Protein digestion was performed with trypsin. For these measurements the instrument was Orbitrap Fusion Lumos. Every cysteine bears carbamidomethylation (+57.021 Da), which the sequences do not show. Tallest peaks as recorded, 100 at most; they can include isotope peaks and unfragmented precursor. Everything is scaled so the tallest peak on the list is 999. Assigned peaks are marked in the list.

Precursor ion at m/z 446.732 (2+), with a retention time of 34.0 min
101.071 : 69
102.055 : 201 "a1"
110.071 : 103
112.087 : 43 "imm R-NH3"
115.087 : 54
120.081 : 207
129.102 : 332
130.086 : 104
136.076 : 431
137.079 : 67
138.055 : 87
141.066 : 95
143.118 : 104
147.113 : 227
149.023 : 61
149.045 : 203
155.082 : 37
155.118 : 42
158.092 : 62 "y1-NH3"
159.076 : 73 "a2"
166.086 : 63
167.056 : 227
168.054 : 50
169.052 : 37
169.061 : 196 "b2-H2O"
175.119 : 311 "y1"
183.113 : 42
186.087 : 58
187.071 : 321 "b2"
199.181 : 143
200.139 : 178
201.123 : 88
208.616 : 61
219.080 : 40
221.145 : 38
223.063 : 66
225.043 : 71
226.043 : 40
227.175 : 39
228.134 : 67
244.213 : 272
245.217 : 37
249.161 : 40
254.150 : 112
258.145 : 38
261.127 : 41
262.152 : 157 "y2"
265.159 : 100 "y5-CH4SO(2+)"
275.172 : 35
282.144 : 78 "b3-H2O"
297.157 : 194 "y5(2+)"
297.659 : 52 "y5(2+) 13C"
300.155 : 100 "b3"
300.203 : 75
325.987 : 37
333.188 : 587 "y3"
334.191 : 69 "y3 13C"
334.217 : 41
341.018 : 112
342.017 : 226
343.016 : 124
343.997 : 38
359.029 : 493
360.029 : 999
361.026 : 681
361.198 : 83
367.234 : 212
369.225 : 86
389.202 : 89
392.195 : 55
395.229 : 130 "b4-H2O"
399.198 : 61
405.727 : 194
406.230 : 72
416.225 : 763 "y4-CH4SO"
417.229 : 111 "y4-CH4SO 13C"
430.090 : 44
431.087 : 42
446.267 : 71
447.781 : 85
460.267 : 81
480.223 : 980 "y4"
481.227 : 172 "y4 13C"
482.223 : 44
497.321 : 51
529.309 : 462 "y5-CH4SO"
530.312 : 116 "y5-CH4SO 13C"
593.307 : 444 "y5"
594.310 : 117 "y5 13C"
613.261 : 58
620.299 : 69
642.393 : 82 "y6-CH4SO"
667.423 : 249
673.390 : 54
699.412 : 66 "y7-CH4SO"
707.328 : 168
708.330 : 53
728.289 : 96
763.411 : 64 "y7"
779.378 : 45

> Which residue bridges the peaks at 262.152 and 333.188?
The match is alanine (A): gap 71.036, residue mass 71.037.

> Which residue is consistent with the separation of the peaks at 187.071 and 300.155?
The separation is 113.084, consistent with leucine or isoleucine (L/I) at residue mass 113.084.

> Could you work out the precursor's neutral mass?
891.449 Da, the result of (m/z minus 1.00728) times 2.

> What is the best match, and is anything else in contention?
EGLIM[+15.9949]ASR
Match probability: 99%
Other possibilities: n/a

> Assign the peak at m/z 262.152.
You are looking at y2 at m/z 262.152, which corresponds to the last 2 residues (SR), charge 1+.

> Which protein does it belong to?
Haloacid dehalogenase-like hydrolase domain-containing protein (EHI_153750, C4LSF5), residues 174 to 181.

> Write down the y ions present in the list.
y1, y2, y3, y4, y5 and y7.